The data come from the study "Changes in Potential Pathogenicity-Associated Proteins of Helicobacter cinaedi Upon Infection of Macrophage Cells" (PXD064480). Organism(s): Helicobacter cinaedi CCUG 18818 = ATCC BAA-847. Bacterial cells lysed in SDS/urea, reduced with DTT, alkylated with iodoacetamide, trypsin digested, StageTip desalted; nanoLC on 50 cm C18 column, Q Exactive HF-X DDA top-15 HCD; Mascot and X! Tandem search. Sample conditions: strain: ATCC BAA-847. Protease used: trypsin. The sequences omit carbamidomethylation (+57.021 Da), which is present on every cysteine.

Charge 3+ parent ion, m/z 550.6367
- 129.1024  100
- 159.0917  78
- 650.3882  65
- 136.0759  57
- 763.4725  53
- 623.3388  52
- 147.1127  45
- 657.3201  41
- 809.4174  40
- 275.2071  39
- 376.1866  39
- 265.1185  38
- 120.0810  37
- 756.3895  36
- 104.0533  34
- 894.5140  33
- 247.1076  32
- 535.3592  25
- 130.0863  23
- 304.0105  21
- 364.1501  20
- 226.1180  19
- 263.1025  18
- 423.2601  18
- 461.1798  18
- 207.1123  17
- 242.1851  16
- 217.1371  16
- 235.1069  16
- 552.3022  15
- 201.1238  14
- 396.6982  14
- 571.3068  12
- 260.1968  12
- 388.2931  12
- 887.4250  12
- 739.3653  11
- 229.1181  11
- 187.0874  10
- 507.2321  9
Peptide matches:
1. ANKIDDVMIDFIKK (0.99)
Chemical formula: C74H124N18O22S | Error: +1.5 ppm | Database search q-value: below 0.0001 | Measured neutral mass: 1648.888 Da | Order not fixed by the main ion series: A1-D6
Peak identities: 147.1127 -> y1+; 275.2071 -> y2+; 388.2931 -> y3+; 535.3592 -> y4+; 650.3882 -> y5+; 763.4725 -> y6+; 894.5140 -> y7+; 657.3201 -> b6+; 756.3895 -> b7+; 887.4250 -> b8+; 129.1024 -> y1-H2O+; 130.0863 -> y1-NH3+; 739.3653 -> b7-NH3+; 376.1866 -> internal IDF; 104.0533 -> immonium M; 120.0810 -> immonium F
Further peaks fit a co-eluting peptide: EYWAEYLK/2 at m/z 551.27, with 260.1968 -> y2+; 423.2601 -> y3+; 552.3022 -> y4+; 623.3388 -> y5+; 809.4174 -> y6+